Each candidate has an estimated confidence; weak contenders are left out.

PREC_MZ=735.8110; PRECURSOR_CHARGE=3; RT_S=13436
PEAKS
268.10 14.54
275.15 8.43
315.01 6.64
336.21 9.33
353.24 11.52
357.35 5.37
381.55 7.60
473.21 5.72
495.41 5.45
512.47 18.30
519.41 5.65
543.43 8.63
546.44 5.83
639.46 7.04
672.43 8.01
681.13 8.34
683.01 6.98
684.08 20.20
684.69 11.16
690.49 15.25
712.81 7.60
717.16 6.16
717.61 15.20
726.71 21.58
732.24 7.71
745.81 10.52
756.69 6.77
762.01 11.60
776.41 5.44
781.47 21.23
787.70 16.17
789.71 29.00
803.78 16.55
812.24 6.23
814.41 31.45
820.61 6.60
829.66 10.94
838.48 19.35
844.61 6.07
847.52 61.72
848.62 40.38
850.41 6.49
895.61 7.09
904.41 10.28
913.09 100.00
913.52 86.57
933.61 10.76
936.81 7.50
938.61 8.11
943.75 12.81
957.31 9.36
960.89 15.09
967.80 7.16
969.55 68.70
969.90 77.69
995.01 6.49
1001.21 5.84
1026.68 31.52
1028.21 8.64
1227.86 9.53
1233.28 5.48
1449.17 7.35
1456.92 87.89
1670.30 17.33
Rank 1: none found

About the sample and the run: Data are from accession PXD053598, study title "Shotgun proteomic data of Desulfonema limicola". Organism of origin: Desulfonema limicola str. Jadebusen. Proteogenomic study of substrate-dependent catabolic and regulatory networks in the sulfate-reducing family Desulfobacteraceae. This dataset covers shotgun proteomes (soluble fraction) of Desulfonema limicola grown anaerobically with different organic substrates, here butyrate and a fatty acid mix, in biological replicates. Sample conditions: strain: Jadebusen; material: cells; extract: whole-cell urea/thiourea lysate, tryptic in-solution digest (shotgun). Enzyme used for proteolysis: trypsin. Measurements were performed with Bruker Daltonics amaZon series as the instrument. Fragments were measured at unit resolution, so match them within 0.5 m/z.